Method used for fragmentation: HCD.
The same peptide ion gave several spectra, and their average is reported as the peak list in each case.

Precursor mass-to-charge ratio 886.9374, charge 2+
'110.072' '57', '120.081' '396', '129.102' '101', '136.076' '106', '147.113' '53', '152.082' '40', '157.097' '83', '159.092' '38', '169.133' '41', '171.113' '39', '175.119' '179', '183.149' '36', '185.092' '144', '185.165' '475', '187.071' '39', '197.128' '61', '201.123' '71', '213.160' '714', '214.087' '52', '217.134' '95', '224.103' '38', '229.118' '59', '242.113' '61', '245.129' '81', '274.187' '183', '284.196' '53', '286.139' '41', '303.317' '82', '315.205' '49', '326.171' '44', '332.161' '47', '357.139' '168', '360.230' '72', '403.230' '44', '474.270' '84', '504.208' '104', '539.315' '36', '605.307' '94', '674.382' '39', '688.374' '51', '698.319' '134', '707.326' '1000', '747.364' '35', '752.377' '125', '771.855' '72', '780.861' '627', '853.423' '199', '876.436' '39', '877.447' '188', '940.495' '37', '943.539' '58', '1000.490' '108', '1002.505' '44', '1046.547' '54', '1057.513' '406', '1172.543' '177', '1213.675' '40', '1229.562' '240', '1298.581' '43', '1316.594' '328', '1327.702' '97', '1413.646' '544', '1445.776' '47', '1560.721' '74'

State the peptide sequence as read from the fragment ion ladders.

Charge 2+ and m/z 886.9374 put the neutral mass of the precursor at 1771.860 Da.

y-ion ladder, read starting at the C-terminus, from H2O plus a proton (19.018):
y1 175.119: +156.101 = R
y2 274.187: +99.068 = V
y3 403.230: +129.043 = E
y4 474.270: +71.040 = A
y5 605.307: +131.037 = M
y6 752.377: +147.070 = F
y7 853.423: +101.046 = T
y8 1000.490: +147.067 = F
y9 1057.513: +57.023 = G
y10 1172.543: +115.030 = perhaps D
y11 1229.562: +57.019 = G
y12 1316.594: +87.032 = S
y13 1413.646: +97.052 = P
y14 1560.721: +147.075 = F
The last y ion falls 212.15 short of MH+, which corresponds to a gap that could be L/I + V

b series, N-terminal end first, starting from the mass of a proton (1.007):
b2 213.160: +212.153 = a gap that could be L/I + V
b3 360.230: +147.070 = F

That gives [212.153 Da]FPSG[115.030 Da]GFTFMAEVR; these steps do not settle the rest.

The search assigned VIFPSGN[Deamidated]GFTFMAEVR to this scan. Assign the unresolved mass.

VI accounts for the 212.153 gap (calc. 212.152).
N[Deamidated] accounts for the 115.030 gap (calc. 115.027).
Total: 1771.860 Da calculated, 1771.860 Da from the precursor.

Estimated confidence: 99%
Annotated peaks:
y1 175.119
y2 274.187
y3 403.230
y4 474.270
y5 605.307
y6 752.377
y7 853.423
y8 1000.490
y9 1057.513
y10 1172.543
y11 1229.562
y12 1316.594
y13 1413.646
y13++ 707.326
y14 1560.721
y14++ 780.861
b2 213.160
b3 360.230
y12-H2O 1298.581
y13-H2O++ 698.319
y14-H2O++ 771.855
a2 185.165
int. PS-CO 157.097
int. PS 185.092
int. EV-CO 201.123
int. FP-CO 217.134
int. PSG-H2O 224.103
int. EV 229.118
int. PSG 242.113
int. FP 245.129
int. FPS 332.161
int. PSGN[Deamidated] 357.139
Imm-F 120.081